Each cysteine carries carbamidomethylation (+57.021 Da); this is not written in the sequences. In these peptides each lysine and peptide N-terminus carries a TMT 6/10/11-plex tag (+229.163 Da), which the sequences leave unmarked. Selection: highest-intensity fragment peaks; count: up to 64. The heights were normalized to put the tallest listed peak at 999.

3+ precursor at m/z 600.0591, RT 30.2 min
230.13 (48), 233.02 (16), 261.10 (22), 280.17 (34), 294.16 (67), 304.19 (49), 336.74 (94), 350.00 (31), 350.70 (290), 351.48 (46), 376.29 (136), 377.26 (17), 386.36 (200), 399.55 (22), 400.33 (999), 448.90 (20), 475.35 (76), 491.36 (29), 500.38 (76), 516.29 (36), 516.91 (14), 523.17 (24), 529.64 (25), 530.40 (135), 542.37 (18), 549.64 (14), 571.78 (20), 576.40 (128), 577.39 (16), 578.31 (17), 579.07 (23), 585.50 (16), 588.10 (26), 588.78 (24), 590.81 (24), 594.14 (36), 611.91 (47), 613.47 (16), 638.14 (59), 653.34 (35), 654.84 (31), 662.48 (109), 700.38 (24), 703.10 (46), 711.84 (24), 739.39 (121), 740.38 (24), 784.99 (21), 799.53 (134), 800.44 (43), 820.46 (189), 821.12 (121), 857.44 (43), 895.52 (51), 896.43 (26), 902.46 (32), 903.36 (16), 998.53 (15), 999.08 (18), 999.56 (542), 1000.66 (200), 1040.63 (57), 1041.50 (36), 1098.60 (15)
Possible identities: {"KLVPYYTVK": "99%"}
Formula: C79[13C]12H147N14[15N]3O19 | Theoretical neutral mass: 1797.1373 Da | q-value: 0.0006 | Protein match: 6-phosphogluconate dehydrogenase, decarboxylating (gnd, P00350) | Protein's organism: Escherichia coli | Neutral mass: 1797.155 Da
Fragment assignments:
230.13 48 none
233.02 16 none
261.10 22 none
280.17 34 none
294.16 67 none
304.19 49 none
336.74 94 none
350.00 31 none
350.70 290 b2++
351.48 46 none
376.29 136 y1+
377.26 17 y1+ isotope
386.36 200 none
399.55 22 none
400.33 999 b3++
448.90 20 none
475.35 76 y2+
491.36 29 none
500.38 76 y6++
516.29 36 none
516.91 14 none
523.17 24 none
529.64 25 none
530.40 135 b5++
542.37 18 none
549.64 14 none
571.78 20 none
576.40 128 y3+
577.39 16 y3+ isotope
578.31 17 none
579.07 23 none
585.50 16 none
588.10 26 none
588.78 24 none
590.81 24 none
594.14 36 none
611.91 47 b6++
613.47 16 none
638.14 59 none
653.34 35 none
654.84 31 none
662.48 109 b7++
700.38 24 b2+
703.10 46 none
711.84 24 b8++
739.39 121 y4+
740.38 24 y4+ isotope
784.99 21 none
799.53 134 b3+
800.44 43 b3+ isotope
820.46 189 none
821.12 121 none
857.44 43 none
895.52 51 none
896.43 26 none
902.46 32 y5+
903.36 16 y5+ isotope
998.53 15 none
999.08 18 none
999.56 542 y6+
1000.66 200 y6+ isotope
1040.63 57 none
1041.50 36 none
1098.60 15 y7+

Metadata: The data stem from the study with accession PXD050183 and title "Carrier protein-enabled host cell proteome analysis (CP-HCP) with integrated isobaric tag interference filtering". Organism of origin: Escherichia coli. Experimental condition: strain: DH5-alpha; material: cell lysate digest; medium: LB broth. The sample was digested using trypsin. How were the spectra acquired? On Orbitrap Fusion, using CID. The fragment scans are low resolution (about ±0.5 m/z).